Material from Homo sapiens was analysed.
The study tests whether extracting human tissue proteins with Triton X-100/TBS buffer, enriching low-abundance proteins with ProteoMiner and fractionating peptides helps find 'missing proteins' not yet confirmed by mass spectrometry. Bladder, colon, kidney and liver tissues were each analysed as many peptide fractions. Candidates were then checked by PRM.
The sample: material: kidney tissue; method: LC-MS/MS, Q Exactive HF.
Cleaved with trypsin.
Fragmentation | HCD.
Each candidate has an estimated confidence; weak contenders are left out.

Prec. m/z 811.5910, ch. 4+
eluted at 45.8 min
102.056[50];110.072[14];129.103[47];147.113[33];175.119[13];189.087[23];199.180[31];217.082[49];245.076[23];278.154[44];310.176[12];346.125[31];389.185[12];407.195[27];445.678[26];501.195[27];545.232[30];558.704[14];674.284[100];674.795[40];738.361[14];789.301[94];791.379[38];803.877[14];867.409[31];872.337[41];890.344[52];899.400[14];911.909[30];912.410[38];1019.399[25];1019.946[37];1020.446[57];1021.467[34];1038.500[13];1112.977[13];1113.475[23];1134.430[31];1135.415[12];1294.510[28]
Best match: GRESDEDTEDASETDLAKHDEEDYVEMK (0.90)
Molecular formula: C130H199N35O60S
Calculated monoisotopic mass: 3242.3317 Da
Bonds covered: 13 of 27
Source protein: Sin3 histone deacetylase corepressor complex component SDS3 (SUDS3, Q9H7L9)
Taxon: Homo sapiens
Neutral mass: 3242.335 Da
Residues the ladder does not order: G1-D5, S12-E13, T14-D15, L16-K18, H19-V25
Assignments: immonium E (102.06), immonium H (110.07), y1-H2O (129.10), y1 (147.11), int(ES-CO) (189.09), int(ES) (217.08), int(DE) (245.08), y2 (278.15), int(EDT) (346.13), y3-H2O (389.19), y3 (407.20), b8 2+ (445.68), b9-H2O 2+ (501.20), b5 (545.23), b10-H2O 2+ (558.70), b6 (674.28), b7 (789.30), y13 2+ (803.88), b8-H2O (872.34), b8 (890.34), y15 2+ (911.91), y15 2+ isotope (912.41), b9 (1019.40), y17 2+ (1019.95), y17 2+ isotope (1020.45), y19 2+ (1112.98), y19 2+ isotope (1113.48), b10 (1134.43), y10 (1294.51)